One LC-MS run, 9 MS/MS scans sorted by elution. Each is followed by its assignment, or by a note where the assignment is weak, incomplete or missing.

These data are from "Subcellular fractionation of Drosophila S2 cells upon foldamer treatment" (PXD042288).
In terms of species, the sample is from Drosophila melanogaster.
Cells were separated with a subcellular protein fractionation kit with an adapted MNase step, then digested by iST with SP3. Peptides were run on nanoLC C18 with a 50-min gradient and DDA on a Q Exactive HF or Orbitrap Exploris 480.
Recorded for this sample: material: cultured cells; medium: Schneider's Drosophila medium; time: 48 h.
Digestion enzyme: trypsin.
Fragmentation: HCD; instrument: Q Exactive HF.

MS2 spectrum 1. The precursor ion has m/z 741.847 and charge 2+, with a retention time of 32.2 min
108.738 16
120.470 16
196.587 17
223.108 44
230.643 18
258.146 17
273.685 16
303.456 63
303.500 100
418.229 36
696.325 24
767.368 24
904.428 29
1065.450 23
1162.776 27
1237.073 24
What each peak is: 223.108 [a2], 258.146 [y2-H2O], 418.229 [y4], 696.325 [y6], 767.368 [y7], 904.428 [y8], 1065.450 [b9]
Sequence: SYTLNHAYDAAEK, 0.90
Cleavages seen: 4 of 12
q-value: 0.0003
Residues the ladder does not order: S1-N5, Y8-D9, A10-K13

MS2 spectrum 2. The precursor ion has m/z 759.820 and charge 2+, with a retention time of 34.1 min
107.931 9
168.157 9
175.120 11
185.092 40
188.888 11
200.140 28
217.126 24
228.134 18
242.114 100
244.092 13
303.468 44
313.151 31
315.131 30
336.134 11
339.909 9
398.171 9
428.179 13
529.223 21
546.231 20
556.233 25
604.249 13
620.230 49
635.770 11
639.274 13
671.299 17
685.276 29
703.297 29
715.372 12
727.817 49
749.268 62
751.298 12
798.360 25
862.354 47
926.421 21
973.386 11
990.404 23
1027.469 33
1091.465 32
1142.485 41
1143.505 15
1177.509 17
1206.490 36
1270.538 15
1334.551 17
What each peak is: 175.120 [y1], 185.092 [b2], 242.114 [b3], 244.092 [internal-GAD], 313.151 [b4], 315.131 [internal-AGAD], 336.134 [y2], 428.179 [b5], 529.223 [b6], 546.231 [y8 2+], 556.233 [y4-CH4SO], 620.230 [y4], 639.274 [y10 2+], 671.299 [y12-CH4SO 2+], 685.276 [y5-CH4SO], 703.297 [y12 2+], 727.817 [precursor-CH4SO 2+], 749.268 [y5], 751.298 [precursor-NH3 2+], 798.360 [y6-CH4SO], 862.354 [y6], 926.421 [y7-CH4SO], 973.386 [y7-NH3], 990.404 [y7], 1027.469 [y8-CH4SO], 1091.465 [y8], 1142.485 [y9-CH4SO], 1206.490 [y9], 1334.551 [y11]
Sequence: [+42.0106]-AAGADTQLEHM[+15.9949]C[+58.0055]R, 0.90

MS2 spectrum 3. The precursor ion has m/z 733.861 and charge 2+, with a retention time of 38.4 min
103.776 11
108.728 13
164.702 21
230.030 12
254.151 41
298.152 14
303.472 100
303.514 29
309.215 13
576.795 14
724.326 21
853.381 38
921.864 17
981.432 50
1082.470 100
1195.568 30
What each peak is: 254.151 [b3-H2O], 724.326 [y5], 853.381 [y6], 981.432 [y7], 1082.470 [y8], 1195.568 [y9]
Sequence: ASLLTQEQYEER, 0.90
Cleavages seen: 5 of 11
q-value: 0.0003
Residues the ladder does not order: A1-L3, Q8-R12

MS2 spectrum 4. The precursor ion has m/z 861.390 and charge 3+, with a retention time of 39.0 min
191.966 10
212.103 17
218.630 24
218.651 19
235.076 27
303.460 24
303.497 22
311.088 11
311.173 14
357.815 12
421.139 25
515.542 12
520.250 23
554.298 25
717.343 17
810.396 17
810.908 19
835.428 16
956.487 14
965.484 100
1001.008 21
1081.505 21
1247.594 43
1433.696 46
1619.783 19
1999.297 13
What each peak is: 212.103 [internal-PN], 235.076 [b2], 311.173 [internal-PNV], 421.139 [b4], 520.250 [y6], 717.343 [y15 2+], 810.396 [y17 2+], 835.428 [y9], 956.487 [y20-H2O 2+], 965.484 [y20 2+], 1001.008 [y21 2+], 1081.505 [y22 2+], 1247.594 [y13], 1433.696 [y15], 1619.783 [y17]
Sequence: M[+15.9949]SGEC[+58.0055]APNVSVSVSTSHTTISGGGSR, 0.90

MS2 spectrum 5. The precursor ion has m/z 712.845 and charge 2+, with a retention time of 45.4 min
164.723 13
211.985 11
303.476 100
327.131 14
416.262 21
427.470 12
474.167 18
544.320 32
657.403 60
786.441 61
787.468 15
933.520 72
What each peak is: 327.131 [b3-H2O], 416.262 [y3], 474.167 [b4-H2O], 544.320 [y4], 657.403 [y5], 786.441 [y6], 933.520 [y7]
Sequence: ETNM[Oxidation]FELQQLR, 0.99
Cleavages seen: 5 of 10
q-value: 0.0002
Residues the ladder does not order: E1-M4, Q9-R11

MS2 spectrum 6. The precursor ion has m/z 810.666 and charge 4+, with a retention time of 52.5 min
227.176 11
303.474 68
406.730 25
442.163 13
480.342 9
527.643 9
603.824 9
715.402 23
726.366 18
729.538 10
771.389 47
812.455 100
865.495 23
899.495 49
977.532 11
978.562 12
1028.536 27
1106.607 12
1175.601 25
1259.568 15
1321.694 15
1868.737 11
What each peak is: 227.176 [b2], 406.730 [y7 2+], 715.402 [y6], 726.366 [b7-H2O], 812.455 [y7], 899.495 [y8], 1028.536 [y9], 1175.601 [y10]
Sequence: ILEETSAPPSRPLSLEESQFESPPLTQEK, 0.60

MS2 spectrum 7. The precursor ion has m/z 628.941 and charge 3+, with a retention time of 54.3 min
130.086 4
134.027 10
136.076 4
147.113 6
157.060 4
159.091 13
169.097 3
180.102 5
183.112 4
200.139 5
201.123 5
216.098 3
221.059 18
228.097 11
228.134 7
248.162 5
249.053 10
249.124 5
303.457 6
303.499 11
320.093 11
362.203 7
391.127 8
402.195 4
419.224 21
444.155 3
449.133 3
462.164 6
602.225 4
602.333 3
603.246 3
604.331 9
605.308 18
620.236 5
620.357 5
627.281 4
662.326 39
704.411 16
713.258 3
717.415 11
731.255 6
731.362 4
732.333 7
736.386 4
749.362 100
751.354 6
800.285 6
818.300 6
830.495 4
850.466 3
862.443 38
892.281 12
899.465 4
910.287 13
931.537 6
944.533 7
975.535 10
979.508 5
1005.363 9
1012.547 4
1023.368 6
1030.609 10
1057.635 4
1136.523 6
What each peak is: 130.086 [y1-NH3], 147.113 [y1], 159.091 [imm(W)], 183.112 [internal-IS-H2O], 201.123 [internal-IS], 216.098 [internal-NT], 221.059 [a2], 248.162 [y2], 249.053 [b2], 320.093 [b3], 362.203 [y3], 391.127 [b4], 402.195 [y4-NH3], 419.224 [y4], 444.155 [b5-H2O], 449.133 [internal-GTEC[+58.0055]], 462.164 [b5], 602.225 [b7-H2O], 605.308 [y5], 620.236 [b7], 662.326 [y6], 731.255 [b8-H2O], 731.362 [y7-H2O], 732.333 [y7-NH3], 749.362 [y7], 862.443 [y8], 892.281 [b9-H2O], 910.287 [b9], 975.535 [y9], 1005.363 [b10-H2O], 1023.368 [b10], 1136.523 [y10]
Sequence: SC[+58.0055]AAAGTEC[+58.0055]LISGWGNTK, 0.90

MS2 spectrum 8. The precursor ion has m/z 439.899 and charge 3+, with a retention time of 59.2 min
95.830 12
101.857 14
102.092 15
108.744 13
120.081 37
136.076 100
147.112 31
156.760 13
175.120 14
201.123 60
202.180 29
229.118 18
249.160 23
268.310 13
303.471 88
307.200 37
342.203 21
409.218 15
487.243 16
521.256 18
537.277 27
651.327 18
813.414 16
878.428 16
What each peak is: 120.081 [imm(F)], 136.076 [imm(Y)], 175.120 [y1], 201.123 [a2], 229.118 [b2], 342.203 [b3], 409.218 [y3], 537.277 [y4], 813.414 [y6]
Sequence: DIIYLYQFSR, 0.99
Cleavages seen: 6 of 9
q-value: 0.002
Residues the ladder does not order: D1-I2, L5-Y6, F8-S9

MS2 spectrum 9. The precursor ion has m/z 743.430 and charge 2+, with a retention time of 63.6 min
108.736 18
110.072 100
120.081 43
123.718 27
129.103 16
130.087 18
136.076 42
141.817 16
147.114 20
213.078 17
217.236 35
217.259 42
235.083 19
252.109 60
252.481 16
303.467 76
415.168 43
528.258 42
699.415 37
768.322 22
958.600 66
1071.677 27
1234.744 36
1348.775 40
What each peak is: 110.072 [imm(H)], 120.081 [imm(F)], 129.103 [y1-H2O], 130.087 [y1-NH3], 136.076 [imm(Y)], 147.114 [y1], 235.083 [b2-NH3], 252.109 [b2], 415.168 [b3], 528.258 [b4], 958.600 [y8], 1071.677 [y9], 1234.744 [y10], 1348.775 [y11]
Sequence: HNYLPFIVELLK, 0.90
Cleavages seen: 5 of 11
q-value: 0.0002
Residues the ladder does not order: P5-L11